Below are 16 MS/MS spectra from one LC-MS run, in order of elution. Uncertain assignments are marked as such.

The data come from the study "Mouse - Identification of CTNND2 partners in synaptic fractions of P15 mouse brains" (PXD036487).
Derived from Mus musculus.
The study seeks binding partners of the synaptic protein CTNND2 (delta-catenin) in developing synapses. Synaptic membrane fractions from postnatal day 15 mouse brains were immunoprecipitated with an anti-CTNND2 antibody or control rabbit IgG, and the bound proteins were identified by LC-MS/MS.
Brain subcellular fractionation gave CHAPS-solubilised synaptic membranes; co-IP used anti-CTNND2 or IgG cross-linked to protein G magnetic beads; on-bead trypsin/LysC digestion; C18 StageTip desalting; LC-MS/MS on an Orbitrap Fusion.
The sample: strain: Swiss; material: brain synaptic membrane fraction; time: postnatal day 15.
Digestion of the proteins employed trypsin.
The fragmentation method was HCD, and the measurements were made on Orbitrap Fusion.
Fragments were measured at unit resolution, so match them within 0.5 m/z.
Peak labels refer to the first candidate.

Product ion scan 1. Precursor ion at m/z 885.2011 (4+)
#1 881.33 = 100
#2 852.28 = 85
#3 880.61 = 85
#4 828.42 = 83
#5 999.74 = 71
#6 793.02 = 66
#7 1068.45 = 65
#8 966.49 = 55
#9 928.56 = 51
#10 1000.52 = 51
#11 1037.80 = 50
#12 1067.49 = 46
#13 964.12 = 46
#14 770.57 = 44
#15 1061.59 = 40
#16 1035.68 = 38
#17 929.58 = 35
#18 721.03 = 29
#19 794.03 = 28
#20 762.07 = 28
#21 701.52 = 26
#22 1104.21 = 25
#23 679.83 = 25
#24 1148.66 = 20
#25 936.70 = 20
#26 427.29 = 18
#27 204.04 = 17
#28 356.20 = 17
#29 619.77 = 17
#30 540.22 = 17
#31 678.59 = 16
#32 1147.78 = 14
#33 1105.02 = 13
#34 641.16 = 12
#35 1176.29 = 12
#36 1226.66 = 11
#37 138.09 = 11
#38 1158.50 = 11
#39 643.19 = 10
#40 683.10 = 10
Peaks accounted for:
m/z 356.20: b3
m/z 427.29: b4
m/z 540.22: b5
m/z 641.16: b6
m/z 643.19: y20+++
m/z 721.03: y15++
m/z 770.57: b16++
m/z 828.42: y17++ or a8
m/z 880.61: parent-H2O++++
m/z 928.56: y9 or y19++
m/z 964.12: y20++
m/z 966.49: y31+++
m/z 999.74: y21++
m/z 1037.80: y33+++
m/z 1061.59: y34+++ or y23-H2O++
m/z 1104.21: y35+++
m/z 1147.78: y25++
m/z 1176.29: y26++
m/z 1226.66: b12-NH3
ID: INQALTSKENSGPGAAAAAESKPAAGESKPTGGQQGR isolated at M+1
Probability correct: 90%
Competing matches: none in contention
Mods: none

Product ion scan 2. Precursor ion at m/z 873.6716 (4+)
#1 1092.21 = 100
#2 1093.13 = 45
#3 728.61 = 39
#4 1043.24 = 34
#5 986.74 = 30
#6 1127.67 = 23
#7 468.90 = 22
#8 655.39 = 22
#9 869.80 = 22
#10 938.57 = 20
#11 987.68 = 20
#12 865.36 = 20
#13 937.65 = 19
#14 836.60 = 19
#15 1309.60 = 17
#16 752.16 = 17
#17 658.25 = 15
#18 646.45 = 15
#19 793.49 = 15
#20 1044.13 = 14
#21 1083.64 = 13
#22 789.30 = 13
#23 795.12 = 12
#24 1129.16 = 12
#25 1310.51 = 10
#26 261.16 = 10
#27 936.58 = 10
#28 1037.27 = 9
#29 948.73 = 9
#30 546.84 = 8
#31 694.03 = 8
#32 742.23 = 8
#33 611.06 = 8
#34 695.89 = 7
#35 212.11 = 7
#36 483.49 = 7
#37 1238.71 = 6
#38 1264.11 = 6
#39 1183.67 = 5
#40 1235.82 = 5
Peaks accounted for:
m/z 468.90: y9++
m/z 655.39: b13++
m/z 658.25: y19+++
m/z 728.61: y21+++
m/z 742.23: y7
m/z 752.16: y22+++ or b15-H2O++
m/z 793.49: y15++
m/z 795.12: y16-H3PO4++ or y23+++
m/z 936.58: y9
m/z 986.74: y19++
m/z 1043.24: y21-H3PO4++ or y20++
m/z 1092.21: y21++
m/z 1127.67: y22++
m/z 1238.71: b12
m/z 1264.11: y25++
m/z 1309.60: b13
m/z 1310.51: b13 13C
ID: EHANIDAQSGSQAPNPSTTIS[Phospho]PGKSPPPAKEAAR
Probability correct: 40%
Competing matches: EHANIDAQSGSQAPNPSTTISPGKS[Phospho]PPPAKEAAR, probability 40%
Too few site-determining ions to place the modification firmly.

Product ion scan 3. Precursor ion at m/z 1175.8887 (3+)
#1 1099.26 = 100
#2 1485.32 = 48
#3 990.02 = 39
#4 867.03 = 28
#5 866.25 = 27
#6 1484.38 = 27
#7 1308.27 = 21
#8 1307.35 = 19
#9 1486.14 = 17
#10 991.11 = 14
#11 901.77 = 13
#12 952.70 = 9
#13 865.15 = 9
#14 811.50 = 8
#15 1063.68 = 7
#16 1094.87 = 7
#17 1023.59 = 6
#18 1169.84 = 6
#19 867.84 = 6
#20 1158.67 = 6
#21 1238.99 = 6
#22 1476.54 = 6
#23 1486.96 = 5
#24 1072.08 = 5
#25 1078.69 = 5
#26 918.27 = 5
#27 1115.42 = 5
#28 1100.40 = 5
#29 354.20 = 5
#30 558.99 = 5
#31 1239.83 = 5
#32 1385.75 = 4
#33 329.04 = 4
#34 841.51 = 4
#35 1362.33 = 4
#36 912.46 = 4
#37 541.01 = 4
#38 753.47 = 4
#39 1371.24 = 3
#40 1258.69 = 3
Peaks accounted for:
m/z 329.04: b3
m/z 866.25: y26-NH3+++ or y26-H2O+++
m/z 901.77: y17++
m/z 912.46: b8
m/z 918.27: y8
m/z 1078.69: y21-H2O++
m/z 1158.67: y23++
m/z 1169.84: parent-H2O+++
m/z 1258.69: y25++
m/z 1307.35: y26++
m/z 1362.33: y27-H2O++
m/z 1371.24: y27++
ID: AQEETPQQPEAAAAVTTPVTPAGHSHPETNSNEK isolated at M+1
Probability correct: 40%
Competing matches: AQEETPQQPEAAAAVTTPVTPAGHSHPETN[Deamidated]SNEK, probability 5%; AQEETPQQPEAAAAVTTPVTPAGHSHPETNSN[Deamidated]EK, probability 5%

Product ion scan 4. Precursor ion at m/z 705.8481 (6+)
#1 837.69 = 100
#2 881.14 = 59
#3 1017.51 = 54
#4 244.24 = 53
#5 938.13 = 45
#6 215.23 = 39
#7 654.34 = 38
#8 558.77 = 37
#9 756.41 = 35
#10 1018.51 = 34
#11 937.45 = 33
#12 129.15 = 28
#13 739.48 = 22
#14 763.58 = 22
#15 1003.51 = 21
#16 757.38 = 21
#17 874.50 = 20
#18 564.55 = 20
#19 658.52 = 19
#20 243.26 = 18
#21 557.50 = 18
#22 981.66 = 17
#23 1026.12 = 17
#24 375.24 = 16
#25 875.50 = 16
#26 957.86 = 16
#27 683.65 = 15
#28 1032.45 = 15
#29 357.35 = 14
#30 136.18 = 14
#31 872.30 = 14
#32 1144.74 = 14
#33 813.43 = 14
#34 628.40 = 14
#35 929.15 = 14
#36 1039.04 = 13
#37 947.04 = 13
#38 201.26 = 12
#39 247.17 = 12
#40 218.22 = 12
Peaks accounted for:
m/z 129.15: y1-H2O
m/z 244.24: y2
m/z 357.35: y3
m/z 557.50: y5
m/z 558.77: b10++
m/z 628.40: b6
m/z 658.52: y6
m/z 739.48: b7-NH3
m/z 756.41: b7
m/z 757.38: b7 13C
m/z 874.50: y8
m/z 937.45: y26+++
m/z 1003.51: y9
ID: GLKDVDQIN[Deamidated]MDSTSSLHGSSLHRPSTELSMEDTTSILPK isolated at M+2
Probability correct: 50%
Competing matches: GLKDVDQINMDSTSSLHGSSLHRPSTELSMEDTTSILPK isolated at M+3, probability 25%; GLKDVDQ[Deamidated]INMDSTSSLHGSSLHRPSTELSMEDTTSILPK isolated at M+2, probability 15%
Either deamidation, or the instrument picked a heavier isotope.

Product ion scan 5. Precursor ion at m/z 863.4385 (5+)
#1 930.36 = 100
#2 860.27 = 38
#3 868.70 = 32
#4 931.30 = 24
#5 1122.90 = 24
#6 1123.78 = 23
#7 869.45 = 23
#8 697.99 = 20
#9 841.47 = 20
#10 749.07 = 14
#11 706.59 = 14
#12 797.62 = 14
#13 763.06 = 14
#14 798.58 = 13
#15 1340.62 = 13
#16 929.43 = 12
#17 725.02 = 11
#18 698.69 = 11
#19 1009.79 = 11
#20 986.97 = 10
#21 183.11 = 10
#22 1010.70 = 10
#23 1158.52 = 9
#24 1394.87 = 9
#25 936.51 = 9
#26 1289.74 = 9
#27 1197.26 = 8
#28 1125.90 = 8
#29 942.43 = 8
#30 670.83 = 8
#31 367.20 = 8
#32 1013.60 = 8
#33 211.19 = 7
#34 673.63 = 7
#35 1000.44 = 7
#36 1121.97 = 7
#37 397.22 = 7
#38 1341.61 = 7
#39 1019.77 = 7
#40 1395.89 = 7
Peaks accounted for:
m/z 706.59: b13++
m/z 763.06: b14++
m/z 841.47: b7
m/z 929.43: b26+++
m/z 930.36: y25+++
m/z 1125.90: y31+++
m/z 1158.52: y32+++
m/z 1197.26: y21++
ID: YREPPPTPPGYVGIPIADFPEGPCHPARKPPDYN[Deamidated]VALQR
Probability correct: 20%
Competing matches: YREPPPTPPGYVGIPIADFPEGPCHPARKPPDYNVALQ[Deamidated]R, probability 15%; YREPPPTPPGYVGIPIADFPEGPCHPAR[Deamidated]KPPDYNVALQR, probability 15%; YREPPPTPPGYVGIPIADFPEGPCHPARKPPDYNVALQR[Deamidated], probability 5%
Too few site-determining ions to place the modification firmly.

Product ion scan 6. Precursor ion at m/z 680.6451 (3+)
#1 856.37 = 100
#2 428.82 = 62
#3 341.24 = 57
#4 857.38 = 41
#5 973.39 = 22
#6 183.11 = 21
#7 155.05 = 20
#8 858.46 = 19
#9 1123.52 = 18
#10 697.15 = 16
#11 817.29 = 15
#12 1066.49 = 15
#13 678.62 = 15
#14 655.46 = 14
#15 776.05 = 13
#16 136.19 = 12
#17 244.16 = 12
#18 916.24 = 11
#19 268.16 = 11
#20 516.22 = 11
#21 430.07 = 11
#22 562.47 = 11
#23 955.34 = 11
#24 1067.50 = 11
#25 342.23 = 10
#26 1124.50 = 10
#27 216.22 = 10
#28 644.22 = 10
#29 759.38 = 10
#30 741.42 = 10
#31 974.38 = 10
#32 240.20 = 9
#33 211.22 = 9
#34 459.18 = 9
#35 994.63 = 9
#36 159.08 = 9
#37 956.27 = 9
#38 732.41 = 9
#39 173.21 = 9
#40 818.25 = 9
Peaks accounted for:
m/z 159.08: imm W
m/z 216.22: b2
m/z 244.16: y2
m/z 341.24: y3
m/z 428.82: y8++
m/z 459.18: b4
m/z 562.47: y11++
m/z 644.22: y6
m/z 759.38: y7
m/z 817.29: b7
m/z 818.25: b7 13C
m/z 856.37: y8
m/z 857.38: y8 13C
m/z 916.24: b8
m/z 955.34: b9-H2O
m/z 973.39: b9
m/z 974.38: b9 13C
m/z 1066.49: y10
m/z 1067.50: y10 13C
m/z 1123.52: y11
m/z 1124.50: y11 13C
ID: SQDQWDGVGPLPDCAEPPK isolated at M+1
Probability correct: 99%
Competing matches: none in contention
Mods: none

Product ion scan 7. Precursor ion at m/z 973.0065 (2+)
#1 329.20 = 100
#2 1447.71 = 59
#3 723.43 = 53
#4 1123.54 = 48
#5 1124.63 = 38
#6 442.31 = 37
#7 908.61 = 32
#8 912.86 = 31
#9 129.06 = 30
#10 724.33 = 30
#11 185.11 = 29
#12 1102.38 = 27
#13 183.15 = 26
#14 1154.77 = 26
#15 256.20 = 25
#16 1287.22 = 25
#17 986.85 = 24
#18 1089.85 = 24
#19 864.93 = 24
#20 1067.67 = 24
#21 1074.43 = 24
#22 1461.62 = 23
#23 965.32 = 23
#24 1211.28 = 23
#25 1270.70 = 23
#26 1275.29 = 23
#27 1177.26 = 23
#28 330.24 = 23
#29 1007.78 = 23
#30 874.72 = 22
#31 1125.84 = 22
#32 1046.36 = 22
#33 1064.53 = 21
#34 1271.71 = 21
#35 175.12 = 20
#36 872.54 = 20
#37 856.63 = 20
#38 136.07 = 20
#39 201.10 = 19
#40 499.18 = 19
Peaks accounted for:
m/z 175.12: y1
m/z 185.11: b2
m/z 256.20: b3
m/z 329.20: y3
m/z 442.31: y4
m/z 723.43: y7
m/z 724.33: y7 13C
m/z 908.61: y9
m/z 1123.54: y12
m/z 1124.63: y12 13C
m/z 1270.70: y13
m/z 1271.71: y13 13C
ID: IAAVESCFGASGQPLALPGR isolated at M+1
Probability correct: 90%
Competing matches: none in contention
Mods: none

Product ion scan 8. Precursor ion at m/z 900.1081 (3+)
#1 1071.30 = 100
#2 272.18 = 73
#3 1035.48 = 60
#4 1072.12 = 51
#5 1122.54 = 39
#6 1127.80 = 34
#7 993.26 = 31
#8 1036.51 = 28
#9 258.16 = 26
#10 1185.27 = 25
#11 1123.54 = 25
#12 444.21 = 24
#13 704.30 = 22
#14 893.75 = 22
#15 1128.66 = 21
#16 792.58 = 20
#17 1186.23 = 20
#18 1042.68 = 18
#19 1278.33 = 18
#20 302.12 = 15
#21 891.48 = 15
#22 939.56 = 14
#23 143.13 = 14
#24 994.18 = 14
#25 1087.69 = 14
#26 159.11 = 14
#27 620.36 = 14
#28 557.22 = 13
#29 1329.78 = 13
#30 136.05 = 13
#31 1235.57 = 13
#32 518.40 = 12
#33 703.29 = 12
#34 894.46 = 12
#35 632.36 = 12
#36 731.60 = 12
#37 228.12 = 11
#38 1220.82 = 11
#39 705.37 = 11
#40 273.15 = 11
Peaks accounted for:
m/z 136.05: imm Y
m/z 143.13: b2
m/z 258.16: b3
m/z 444.21: b5
m/z 557.22: b6
m/z 620.36: y6
m/z 792.58: y8
m/z 891.48: y16-H2O++
m/z 993.26: y18++
m/z 1042.68: y19++
m/z 1071.30: y20++
m/z 1127.80: y21++
m/z 1185.27: y22++
m/z 1220.82: y23++
m/z 1278.33: y24++
ID: AADADIGVNAEMEYKIVDGDGVGIFK isolated at M+1
Probability correct: 85%
Competing matches: none in contention
Mods: none

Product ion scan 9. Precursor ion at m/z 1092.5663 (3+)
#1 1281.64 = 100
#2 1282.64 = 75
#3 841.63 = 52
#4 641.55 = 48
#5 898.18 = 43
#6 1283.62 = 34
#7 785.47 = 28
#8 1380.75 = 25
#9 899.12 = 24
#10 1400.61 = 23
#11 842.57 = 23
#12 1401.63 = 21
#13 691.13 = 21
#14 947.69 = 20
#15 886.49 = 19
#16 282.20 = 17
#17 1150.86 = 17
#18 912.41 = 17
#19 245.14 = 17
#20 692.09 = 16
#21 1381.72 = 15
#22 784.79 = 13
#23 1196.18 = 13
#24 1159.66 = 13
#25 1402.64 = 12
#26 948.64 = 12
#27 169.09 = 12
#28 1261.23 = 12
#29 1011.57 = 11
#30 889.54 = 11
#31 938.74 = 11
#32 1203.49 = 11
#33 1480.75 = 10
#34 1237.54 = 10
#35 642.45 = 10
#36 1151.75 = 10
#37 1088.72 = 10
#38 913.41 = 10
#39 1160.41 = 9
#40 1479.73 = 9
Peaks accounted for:
m/z 641.55: y11++
m/z 691.13: y12++
m/z 784.79: b13++
m/z 841.63: b14++
m/z 886.49: y7
m/z 898.18: b15++
m/z 938.74: b16-H2O++
m/z 947.69: b16++
m/z 1237.54: b10
m/z 1281.64: y11
m/z 1282.64: y11 13C
m/z 1380.75: y12
m/z 1381.72: y12 13C
m/z 1400.61: b11
m/z 1401.63: b11 13C
m/z 1479.73: y13
m/z 1480.75: b12-NH3
ID: INERYELCDTYPALLVVPANIPDEELKR isolated at M+2
Probability correct: 80%
Competing matches: INERYELCDTYPALLVVPAN[Deamidated]IPDEELKR isolated at M+1, probability 5%
Either deamidation, or the instrument picked a heavier isotope.

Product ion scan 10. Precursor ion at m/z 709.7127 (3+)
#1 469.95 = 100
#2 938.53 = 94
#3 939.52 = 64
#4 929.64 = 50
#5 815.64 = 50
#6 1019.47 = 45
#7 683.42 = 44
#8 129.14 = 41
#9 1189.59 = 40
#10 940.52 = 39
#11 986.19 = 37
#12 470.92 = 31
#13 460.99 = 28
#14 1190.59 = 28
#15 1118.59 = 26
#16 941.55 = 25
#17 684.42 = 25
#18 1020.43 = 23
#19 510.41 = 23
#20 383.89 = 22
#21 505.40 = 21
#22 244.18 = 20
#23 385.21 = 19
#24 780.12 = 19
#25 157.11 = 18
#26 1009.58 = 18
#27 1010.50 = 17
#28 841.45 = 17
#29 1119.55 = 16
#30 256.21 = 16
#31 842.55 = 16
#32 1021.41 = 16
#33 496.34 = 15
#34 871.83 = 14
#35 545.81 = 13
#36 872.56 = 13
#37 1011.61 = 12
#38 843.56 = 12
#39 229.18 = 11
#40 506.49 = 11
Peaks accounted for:
m/z 129.14: a2 or y1-H2O
m/z 157.11: b2
m/z 244.18: y2
m/z 385.21: b4
m/z 469.95: y10++
m/z 496.34: y11-H2O++
m/z 505.40: y11++
m/z 510.41: b10++
m/z 545.81: y12-H2O++
m/z 683.42: y7
m/z 684.42: y7 13C
m/z 780.12: y16++
m/z 815.64: y17++
m/z 841.45: y9
m/z 871.83: y18++
m/z 929.64: y19++
m/z 938.53: y10
m/z 939.52: y10 13C
m/z 986.19: y20++
m/z 1009.58: y11
m/z 1019.47: b10
m/z 1020.43: b10 13C
m/z 1118.59: b11
m/z 1119.55: b11 13C
m/z 1189.59: b12
m/z 1190.59: b12 13C
ID: GVIDLAEVEAVAPGTPTIGAPK and a sodium ion in place of a proton (+21.982 Da), position not fixed by the fragments
Probability correct: 90%
Competing matches: none in contention

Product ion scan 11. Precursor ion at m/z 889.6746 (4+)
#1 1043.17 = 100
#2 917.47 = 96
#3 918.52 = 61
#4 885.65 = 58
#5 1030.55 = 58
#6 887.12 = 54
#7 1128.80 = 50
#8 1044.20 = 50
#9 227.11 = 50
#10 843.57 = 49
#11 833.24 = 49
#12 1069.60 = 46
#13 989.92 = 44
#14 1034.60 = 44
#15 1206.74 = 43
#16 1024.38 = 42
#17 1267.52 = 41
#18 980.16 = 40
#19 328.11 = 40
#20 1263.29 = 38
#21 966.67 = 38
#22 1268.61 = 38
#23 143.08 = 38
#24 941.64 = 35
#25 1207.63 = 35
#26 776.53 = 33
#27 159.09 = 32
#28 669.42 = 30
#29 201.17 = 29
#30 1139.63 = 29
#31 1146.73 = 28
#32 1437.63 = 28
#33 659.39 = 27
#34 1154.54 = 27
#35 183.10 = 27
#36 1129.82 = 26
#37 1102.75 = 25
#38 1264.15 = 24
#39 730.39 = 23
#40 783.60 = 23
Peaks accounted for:
m/z 159.09: imm W
m/z 669.42: y5
m/z 783.60: y20+++
m/z 843.57: y14++
m/z 887.12: b15++
m/z 917.47: y7
m/z 918.52: y7 13C
m/z 989.92: y25+++
m/z 1030.55: y8
m/z 1043.17: b18++
m/z 1206.74: b21++
m/z 1263.29: b22++
m/z 1267.52: y21++
ID: HISHLNFTAWPDHDTPSQPDDLLTFISYMR isolated at M+1
Probability correct: 70%
Competing matches: none in contention

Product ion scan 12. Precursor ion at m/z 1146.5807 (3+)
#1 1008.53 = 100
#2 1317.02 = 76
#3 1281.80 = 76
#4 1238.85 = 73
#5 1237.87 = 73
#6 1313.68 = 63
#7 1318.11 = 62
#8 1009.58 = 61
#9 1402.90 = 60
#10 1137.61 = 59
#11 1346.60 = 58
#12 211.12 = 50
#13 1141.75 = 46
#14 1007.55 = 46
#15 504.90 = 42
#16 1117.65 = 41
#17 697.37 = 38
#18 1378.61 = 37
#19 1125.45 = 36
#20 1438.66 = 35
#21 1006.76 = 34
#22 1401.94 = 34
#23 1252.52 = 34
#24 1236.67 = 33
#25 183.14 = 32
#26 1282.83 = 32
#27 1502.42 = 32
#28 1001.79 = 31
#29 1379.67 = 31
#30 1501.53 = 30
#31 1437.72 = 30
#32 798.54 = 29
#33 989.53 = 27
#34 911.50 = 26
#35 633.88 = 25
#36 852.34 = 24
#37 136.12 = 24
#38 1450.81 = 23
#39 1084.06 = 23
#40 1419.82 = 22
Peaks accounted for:
m/z 136.12: imm Y
m/z 183.14: b2-H2O
m/z 633.88: y11++
m/z 911.50: y8
m/z 1137.61: y10
m/z 1237.87: y22++
m/z 1317.02: y24++
m/z 1401.94: y26++
m/z 1437.72: y27++
m/z 1450.81: y13
m/z 1501.53: y28++
ID: EAAYQAGLASPENSEQLIIALEPEAASIYCRK isolated at M+2
Probability correct: 40%
Competing matches: EAAYQAGLASPEN[Deamidated]SEQLIIALEPEAASIYCRK isolated at M+1, probability 35%; EAAYQAGLASPENSEQ[Deamidated]LIIALEPEAASIYCRK isolated at M+1, probability 15%
Either deamidation, or the instrument picked a heavier isotope.

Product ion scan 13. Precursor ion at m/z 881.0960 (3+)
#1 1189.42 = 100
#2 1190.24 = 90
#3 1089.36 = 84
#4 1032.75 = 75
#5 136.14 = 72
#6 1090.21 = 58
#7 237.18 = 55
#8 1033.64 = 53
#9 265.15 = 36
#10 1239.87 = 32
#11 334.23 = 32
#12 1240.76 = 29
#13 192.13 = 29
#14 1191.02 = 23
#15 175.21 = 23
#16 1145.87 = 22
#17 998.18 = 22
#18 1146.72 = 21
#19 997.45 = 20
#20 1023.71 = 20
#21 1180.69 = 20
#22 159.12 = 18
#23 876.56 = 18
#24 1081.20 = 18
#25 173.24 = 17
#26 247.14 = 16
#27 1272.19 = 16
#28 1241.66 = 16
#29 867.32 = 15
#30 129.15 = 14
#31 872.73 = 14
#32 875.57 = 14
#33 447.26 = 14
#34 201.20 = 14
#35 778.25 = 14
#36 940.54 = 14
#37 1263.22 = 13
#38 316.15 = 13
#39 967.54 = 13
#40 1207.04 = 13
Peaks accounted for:
m/z 136.14: imm Y
m/z 175.21: y1
m/z 237.18: a2
m/z 247.14: b2-H2O
m/z 265.15: b2
m/z 334.23: b3-H2O
m/z 867.32: y7
m/z 997.45: y18++
m/z 1023.71: y19-H2O++
m/z 1032.75: y19++
m/z 1089.36: y20++
m/z 1145.87: y21++
m/z 1189.42: y22++
m/z 1239.87: y23++
ID: YTSLLADKVGCNVLD[Dehydrated]TVDM[Oxidation]VDCLR
Probability correct: 15%
Competing matches: YTSLLAD[Dehydrated]KVGCNVLDTVDM[Oxidation]VDCLR, probability 10%; YTSLLADKVGCNVLDT[Dehydrated]VDM[Oxidation]VDCLR, probability 5%
Too few site-determining ions to place the modification firmly.

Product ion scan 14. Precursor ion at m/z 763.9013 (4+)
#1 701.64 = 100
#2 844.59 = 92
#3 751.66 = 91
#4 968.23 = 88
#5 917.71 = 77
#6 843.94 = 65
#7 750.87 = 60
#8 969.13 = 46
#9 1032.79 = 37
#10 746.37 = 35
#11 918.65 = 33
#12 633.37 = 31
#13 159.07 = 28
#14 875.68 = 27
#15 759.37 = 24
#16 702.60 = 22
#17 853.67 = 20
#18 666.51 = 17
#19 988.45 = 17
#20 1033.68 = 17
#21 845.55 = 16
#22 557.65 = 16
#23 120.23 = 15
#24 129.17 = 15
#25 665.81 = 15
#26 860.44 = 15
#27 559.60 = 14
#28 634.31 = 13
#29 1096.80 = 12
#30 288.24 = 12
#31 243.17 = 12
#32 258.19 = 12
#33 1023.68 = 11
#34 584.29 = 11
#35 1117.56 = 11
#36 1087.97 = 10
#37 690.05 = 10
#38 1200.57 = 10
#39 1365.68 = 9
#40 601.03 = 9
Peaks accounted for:
m/z 120.23: imm F
m/z 129.17: y1-H2O
m/z 159.07: imm W
m/z 243.17: y2-NH3
m/z 258.19: b2-H2O
m/z 559.60: b9++
m/z 633.37: b5
m/z 634.31: b5 13C
m/z 665.81: y11++
m/z 701.64: y12++
m/z 746.37: b6
m/z 750.87: y13++
m/z 759.37: parent-H2O++++
m/z 843.94: y14++
m/z 860.44: b7
m/z 917.71: y15++
m/z 968.23: y16++
m/z 988.45: b8
m/z 1023.68: y17-H2O++
m/z 1032.79: y17++
m/z 1096.80: y18++
m/z 1117.56: b9
m/z 1200.57: b10-H2O
m/z 1365.68: b11
ID: KFEEVINQETFWVASEILRETNQLK isolated at M+1
Probability correct: 90%
Competing matches: none in contention
Mods: none

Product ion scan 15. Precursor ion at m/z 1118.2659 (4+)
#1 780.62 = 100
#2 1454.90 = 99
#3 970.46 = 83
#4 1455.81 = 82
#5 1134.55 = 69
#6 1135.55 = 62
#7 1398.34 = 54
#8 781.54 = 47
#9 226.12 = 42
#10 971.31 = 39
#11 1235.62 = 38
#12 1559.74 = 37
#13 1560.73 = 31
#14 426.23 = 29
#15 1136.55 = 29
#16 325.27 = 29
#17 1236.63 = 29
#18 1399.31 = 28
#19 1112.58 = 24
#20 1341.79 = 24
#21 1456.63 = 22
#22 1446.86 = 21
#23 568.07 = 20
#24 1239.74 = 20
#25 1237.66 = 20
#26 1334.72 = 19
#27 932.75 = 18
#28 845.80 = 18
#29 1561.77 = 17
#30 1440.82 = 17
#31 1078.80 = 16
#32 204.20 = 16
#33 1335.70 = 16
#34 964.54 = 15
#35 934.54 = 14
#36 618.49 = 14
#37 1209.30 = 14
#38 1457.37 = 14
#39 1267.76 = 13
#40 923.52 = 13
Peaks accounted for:
m/z 568.07: y10++
m/z 618.49: y11++
m/z 780.62: y14++
m/z 845.80: b23+++
m/z 923.52: b8
m/z 932.75: b25+++
m/z 934.54: y8
m/z 970.46: b26+++
m/z 1134.55: y10
m/z 1135.55: y10 13C
m/z 1235.62: y11
m/z 1236.63: y11 13C
m/z 1267.76: b23++
m/z 1334.72: y12
m/z 1335.70: y12 13C
m/z 1398.34: b25++
m/z 1454.90: b26++
m/z 1559.74: y14
m/z 1560.73: y14 13C
ID: YGKDDSAWLFFDSMADRDGGQNGFNIPQVTPCPEVGEYLK isolated at M+3
Probability correct: 55%
Competing matches: YGKDDSAWLFFDSMADRDGGQN[Deamidated]GFNIPQVTPCPEVGEYLK isolated at M+2, probability 30%
Either deamidation, or the instrument picked a heavier isotope.

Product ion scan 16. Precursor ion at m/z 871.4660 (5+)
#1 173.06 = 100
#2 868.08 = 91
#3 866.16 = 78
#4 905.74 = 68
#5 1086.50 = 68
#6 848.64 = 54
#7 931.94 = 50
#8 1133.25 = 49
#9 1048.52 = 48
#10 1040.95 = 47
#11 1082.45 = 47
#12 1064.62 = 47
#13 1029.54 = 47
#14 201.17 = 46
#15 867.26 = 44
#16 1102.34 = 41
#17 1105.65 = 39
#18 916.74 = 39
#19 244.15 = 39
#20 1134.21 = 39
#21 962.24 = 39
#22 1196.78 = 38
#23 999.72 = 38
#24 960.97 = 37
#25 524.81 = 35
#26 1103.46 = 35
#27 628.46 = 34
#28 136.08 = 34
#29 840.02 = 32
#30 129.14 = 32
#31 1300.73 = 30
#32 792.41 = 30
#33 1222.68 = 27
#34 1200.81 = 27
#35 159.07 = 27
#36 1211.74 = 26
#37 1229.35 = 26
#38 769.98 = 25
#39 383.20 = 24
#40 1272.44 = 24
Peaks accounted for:
m/z 129.14: a1 or y1-H2O
m/z 159.07: imm W
m/z 383.20: y7++
m/z 524.81: b9++ or y10++
m/z 628.46: y6
m/z 792.41: b14++
m/z 848.64: b15++ or y23+++
m/z 916.74: y16++
m/z 1048.52: y10 or b9
m/z 1064.62: y29+++ or b28+++
m/z 1133.25: b20++
m/z 1272.44: y23++
ID: RMNFPIFAALLGNHILPDEDLAAFHWSLLGPEHPLASLK isolated at M+2
Probability correct: 85%
Competing matches: none in contention
Mods: none